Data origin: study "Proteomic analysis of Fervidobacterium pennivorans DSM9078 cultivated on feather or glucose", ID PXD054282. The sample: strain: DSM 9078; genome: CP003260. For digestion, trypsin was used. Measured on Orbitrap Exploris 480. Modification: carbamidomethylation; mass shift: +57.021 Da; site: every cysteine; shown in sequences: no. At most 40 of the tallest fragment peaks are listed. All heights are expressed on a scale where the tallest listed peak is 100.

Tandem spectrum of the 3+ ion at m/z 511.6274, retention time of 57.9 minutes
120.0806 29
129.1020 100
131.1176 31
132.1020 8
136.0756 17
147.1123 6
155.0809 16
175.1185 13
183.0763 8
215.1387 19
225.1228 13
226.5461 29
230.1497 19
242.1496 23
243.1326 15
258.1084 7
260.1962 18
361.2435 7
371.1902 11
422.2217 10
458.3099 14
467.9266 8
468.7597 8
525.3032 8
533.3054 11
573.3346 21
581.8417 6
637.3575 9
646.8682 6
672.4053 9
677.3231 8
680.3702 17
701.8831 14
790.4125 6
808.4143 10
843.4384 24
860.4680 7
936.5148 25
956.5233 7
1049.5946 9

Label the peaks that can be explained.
{"y1 +I": 132.1020, "y2 +K": 260.1962, "y3 +T": 361.2435, "y7": 808.4143, "y8 +K": 936.5148, "y8++": 468.7597, "y9 +I": 1049.5946, "y9++": 525.3032, "y10++ +L": 581.8417, "b2 +IQ": 242.1496, "b3 +E": 371.1902, "y7-H2O": 790.4125, "y10-NH3++": 573.3346, "y11-H2O++": 637.3575, "y12-NH3++": 701.8831, "b2-NH3": 225.1228, "immonium F": 120.0806}

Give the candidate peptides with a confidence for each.
IQELIKENGFTKI - very high
Looks chimeric with: EANDFIYFETKR (3+, m/z 511.58): y1 175.1185, y4 533.3054, y5 680.3702, y6 843.4384, y7 956.5233